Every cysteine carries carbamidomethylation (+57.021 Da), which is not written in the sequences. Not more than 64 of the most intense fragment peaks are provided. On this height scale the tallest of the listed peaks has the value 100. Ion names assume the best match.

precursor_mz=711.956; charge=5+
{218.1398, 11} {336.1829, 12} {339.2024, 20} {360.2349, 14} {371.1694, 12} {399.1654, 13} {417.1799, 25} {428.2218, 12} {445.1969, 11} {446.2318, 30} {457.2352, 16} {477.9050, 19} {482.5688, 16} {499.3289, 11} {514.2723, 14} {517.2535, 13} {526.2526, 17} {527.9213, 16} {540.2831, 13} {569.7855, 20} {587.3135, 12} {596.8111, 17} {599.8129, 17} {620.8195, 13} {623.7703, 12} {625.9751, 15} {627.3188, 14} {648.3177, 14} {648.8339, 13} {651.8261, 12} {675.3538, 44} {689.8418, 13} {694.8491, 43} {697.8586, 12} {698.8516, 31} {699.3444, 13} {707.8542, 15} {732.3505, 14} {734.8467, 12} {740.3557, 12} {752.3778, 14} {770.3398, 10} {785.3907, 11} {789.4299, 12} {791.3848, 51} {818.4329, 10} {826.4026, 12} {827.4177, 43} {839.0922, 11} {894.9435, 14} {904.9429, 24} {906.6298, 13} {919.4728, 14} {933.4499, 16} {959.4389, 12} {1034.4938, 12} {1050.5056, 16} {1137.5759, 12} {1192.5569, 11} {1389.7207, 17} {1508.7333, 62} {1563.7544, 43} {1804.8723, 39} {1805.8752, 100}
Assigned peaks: 339.2024 = internal-PLQ, 360.2349 = y3, 417.1799 = internal-PGFD, 428.2218 = b4-H2O, 446.2318 = b4, 517.2535 = y9-NH3++, 526.2526 = b5-NH3, 527.9213 = b15+++, 625.9751 = y17+++, 648.3177 = b12++, 675.3538 = y6, 689.8418 = b13-H2O++, 694.8491 = y12++, 698.8516 = b13++, 752.3778 = y13++, 791.3848 = b15++, 919.4728 = y8, 1050.5056 = y9, 1137.5759 = b10, 1563.7544 = b15-H2O, 1804.8723 = y16
Rank 1: STKEPASHWITGTQGVAPGFDPLQMMIDEAGKR [90%]
Mods: none; Chemical formula: C155H243N43O49S2; Theoretical neutral mass: 3554.7286 Da; Matched intensity: 40%; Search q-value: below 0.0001; Precursor neutral mass: 3554.744 Da

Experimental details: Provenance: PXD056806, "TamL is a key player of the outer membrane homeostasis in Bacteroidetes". Taxonomy: Flavobacterium johnsoniae. Cleaved with trypsin. Spectrometer: timsTOF Pro.